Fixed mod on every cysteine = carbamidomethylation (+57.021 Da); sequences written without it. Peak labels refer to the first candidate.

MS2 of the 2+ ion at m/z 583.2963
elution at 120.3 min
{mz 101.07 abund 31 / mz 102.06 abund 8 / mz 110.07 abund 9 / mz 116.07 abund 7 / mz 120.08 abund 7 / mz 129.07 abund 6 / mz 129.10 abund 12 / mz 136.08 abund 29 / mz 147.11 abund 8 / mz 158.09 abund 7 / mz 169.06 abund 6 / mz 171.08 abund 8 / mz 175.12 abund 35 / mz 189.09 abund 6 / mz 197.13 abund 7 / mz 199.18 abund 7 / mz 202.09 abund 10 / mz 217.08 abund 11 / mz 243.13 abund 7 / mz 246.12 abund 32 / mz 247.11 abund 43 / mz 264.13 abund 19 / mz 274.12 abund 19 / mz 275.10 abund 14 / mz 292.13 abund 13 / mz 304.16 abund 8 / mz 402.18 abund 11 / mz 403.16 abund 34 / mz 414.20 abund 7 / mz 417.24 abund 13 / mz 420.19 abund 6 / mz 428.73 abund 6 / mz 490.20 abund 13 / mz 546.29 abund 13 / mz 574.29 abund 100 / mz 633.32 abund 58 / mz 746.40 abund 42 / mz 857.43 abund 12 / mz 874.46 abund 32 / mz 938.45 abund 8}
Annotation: 175.12 is y(1) | 304.16 is y(2) | 417.24 is y(3) | 546.29 is y(4) | 633.32 is y(5) | 746.40 is y(6) | 874.46 is y(7) | 292.13 is b(2) | 420.19 is b(3) | 158.09 is y(1)-NH3 | 857.43 is y(7)-NH3 | 428.73 is y(7)-H2O++ | 274.12 is b(2)-H2O | 275.10 is b(2)-NH3 | 402.18 is b(3)-H2O | 403.16 is b(3)-NH3 | 101.07 is a(1) | 264.13 is a(2) | 574.29 is precursor-H2O++ | 189.09 is internal SE-CO | 217.08 is internal SE | 243.13 is internal EL | 102.06 is Imm-E | 136.08 is Imm-Y
Best candidate: QYQLSELER, 0.99
Modified residues: none
Chemical formula: C50H80N14O18
Calculated monoisotopic mass: 1164.5775 Da
Precursor error: +0.5 ppm
Share of listed intensity explained: 74%
Bonds covered: 7 of 8
Source protein: Vitellogenin domain-containing protein (Bm14109, A0A4E9FEZ1)
Location: 2423-2431
Protein's organism: Brugia malayi
Order not fixed by the main ion series: Q1-Y2

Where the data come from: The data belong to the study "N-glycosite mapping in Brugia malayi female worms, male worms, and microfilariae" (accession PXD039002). Sample species: Brugia malayi. The digest was prepared with trypsin. The instrument was Q Exactive.